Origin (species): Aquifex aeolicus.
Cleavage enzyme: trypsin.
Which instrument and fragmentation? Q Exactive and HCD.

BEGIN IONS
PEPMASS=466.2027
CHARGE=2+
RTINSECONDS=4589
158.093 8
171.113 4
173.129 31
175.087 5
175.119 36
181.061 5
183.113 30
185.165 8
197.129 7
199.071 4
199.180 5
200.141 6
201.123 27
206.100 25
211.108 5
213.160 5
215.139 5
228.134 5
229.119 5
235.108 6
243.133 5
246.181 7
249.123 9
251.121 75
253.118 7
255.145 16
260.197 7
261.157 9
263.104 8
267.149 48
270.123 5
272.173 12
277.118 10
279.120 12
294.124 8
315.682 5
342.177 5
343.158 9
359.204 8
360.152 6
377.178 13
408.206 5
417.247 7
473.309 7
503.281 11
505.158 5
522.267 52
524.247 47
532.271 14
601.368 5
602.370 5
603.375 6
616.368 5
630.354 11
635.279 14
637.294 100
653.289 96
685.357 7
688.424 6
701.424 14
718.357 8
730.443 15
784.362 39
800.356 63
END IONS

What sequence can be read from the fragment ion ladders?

Precursor m/z 466.2027, charge 2+, neutral mass 930.391 Da.

The y ions, taken from the C-terminus, build up from water plus a proton (19.018):
y1 175.119: +156.101 = R
y3 377.178: +202.059 = a gap that could be A + M, or D + S
y4 524.247: +147.069 = F
y5 653.289: +129.042 = E
y6 800.356: +147.067 = F
Between the last y ion and the whole peptide (MH+): 131.04 = M

Reading, N- to C-terminus: MFEF[202.059 Da]R (unresolved stretches are given as masses).

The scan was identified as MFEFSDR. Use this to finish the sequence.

The gap of 202.059 is SD, calculated 202.059.
Total: 930.391 Da calculated, 930.391 Da from the precursor.

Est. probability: 99%
Matched peaks: {"y1-NH3": 158.093, "y1": 175.119, "a2": 251.121, "y3-NH3": 360.152, "y3": 377.178, "y4": 524.247, "y5-H2O": 635.279, "y5": 653.289, "y6": 800.356}
Probable co-eluting peptide: FFDYSPR [z=2] - y2 272.173, y3 359.204, y4 522.267, y5 637.294, y6 784.362